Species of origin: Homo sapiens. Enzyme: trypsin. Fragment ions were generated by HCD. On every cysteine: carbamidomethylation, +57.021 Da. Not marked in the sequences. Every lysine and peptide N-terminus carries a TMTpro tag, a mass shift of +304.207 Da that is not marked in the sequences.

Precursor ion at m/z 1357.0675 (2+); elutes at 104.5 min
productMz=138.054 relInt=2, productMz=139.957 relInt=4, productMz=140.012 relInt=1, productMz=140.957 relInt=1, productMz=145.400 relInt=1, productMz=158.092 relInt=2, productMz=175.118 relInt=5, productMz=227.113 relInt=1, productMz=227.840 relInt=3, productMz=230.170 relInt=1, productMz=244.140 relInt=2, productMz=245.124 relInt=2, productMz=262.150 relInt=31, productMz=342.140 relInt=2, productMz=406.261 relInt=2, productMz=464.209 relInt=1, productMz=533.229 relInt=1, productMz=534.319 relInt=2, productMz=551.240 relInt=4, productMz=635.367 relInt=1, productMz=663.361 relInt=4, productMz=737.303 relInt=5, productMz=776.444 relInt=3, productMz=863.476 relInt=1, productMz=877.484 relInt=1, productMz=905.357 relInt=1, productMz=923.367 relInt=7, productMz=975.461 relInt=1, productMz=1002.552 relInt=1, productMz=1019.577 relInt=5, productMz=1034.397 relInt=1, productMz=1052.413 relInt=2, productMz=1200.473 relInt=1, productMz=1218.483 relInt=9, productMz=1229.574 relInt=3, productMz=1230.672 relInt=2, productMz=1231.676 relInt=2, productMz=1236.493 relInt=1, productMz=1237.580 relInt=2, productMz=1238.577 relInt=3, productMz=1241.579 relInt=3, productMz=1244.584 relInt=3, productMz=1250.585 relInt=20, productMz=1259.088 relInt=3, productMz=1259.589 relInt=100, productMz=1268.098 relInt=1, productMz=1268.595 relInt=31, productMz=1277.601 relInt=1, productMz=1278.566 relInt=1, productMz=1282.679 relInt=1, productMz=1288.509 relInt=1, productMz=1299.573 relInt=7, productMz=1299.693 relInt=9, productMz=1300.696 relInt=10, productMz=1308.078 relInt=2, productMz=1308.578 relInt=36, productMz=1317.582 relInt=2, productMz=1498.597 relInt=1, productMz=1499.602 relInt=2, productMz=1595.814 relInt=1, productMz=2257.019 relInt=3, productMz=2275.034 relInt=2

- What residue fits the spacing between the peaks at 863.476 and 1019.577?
  The distance between the peaks is 156.101, which fits the residue mass of arginine (R), 156.101.

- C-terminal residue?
  Arginine, symbol R.

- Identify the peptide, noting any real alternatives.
  TQEISRPNS(+79.97)PS(+79.97)EGEGESSDSR
ID confidence: 0.99

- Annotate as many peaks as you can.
  158.092 [y1-NH3] | 175.118 [y1] | 244.140 [y2-H2O] | 245.124 [y2-NH3] | 262.150 [y2] | 406.261 [b1] | 464.209 [y4] | 533.229 [y5-H2O] | 534.319 [b2] | 551.240 [y5] | 635.367 [a3] | 663.361 [b3] | 737.303 [y7] | 776.444 [b4] | 863.476 [b5] | 905.357 [y9-H2O] | 923.367 [y9] | 1002.552 [b6-NH3] | 1019.577 [b6] | 1034.397 [y10-H2O] | 1052.413 [y10] | 1218.483 [y12-H3PO4] | 1230.672 [b8] | 1231.676 [b8 isotope] | 1299.693 [b9-H3PO4] | 1300.696 [b9-H3PO4 isotope] | 1308.078 [precursor-H3PO4++]

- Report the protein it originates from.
  Arginine-glutamic acid dipeptide repeats protein (RERE, Q9P2R6), residues 671 to 691.

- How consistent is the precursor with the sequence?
  Since the calculated m/z is 1357.0692, the error works out to -1.2 ppm.

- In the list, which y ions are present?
  y1, y2, y4, y5, y7, y9 and y10.

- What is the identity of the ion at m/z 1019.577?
  For m/z 1019.577, the assignment is b6: the first 6 residues (TQEISR), charge 1+.